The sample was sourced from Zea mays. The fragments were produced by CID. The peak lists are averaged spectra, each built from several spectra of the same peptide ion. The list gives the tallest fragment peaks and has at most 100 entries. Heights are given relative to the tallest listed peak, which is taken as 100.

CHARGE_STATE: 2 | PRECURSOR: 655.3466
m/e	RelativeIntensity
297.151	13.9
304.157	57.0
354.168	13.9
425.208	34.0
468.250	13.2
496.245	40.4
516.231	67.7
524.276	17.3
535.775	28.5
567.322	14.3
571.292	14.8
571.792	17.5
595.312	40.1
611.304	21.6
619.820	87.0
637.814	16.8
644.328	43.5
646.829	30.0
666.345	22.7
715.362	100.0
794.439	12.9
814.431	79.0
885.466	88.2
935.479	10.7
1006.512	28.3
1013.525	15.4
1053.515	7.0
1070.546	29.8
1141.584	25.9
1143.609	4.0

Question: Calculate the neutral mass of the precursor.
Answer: Using (m/z − 1.00728) × 2, the mass is 1308.679 Da.

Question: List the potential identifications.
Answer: APAGQAVAKPDER
Confidence: 99%

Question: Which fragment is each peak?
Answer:
297.15 b4
304.16 y2
354.17 int. PAGQ
425.21 b5
468.25 a6
496.25 b6
516.23 y4
524.28 int. PAGQAV
535.78 y10++
567.32 a7
571.29 y11++
571.79 y11++ isotope
595.31 b7
611.30 y12-NH3++
619.82 y12++
644.33 y5
646.83 precursor-NH3++
666.35 b8
715.36 y6
794.44 b9
814.43 y7
885.47 y8
1006.51 b11
1013.53 y9
1053.52 y10-NH3
1070.55 y10
1141.58 y11

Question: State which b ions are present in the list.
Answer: b4, b5, b6, b7, b8, b9 and b11.

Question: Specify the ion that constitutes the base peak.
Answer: The signal at m/z 715.362 corresponds to y6, namely the last 6 residues (AKPDER), charge 1+.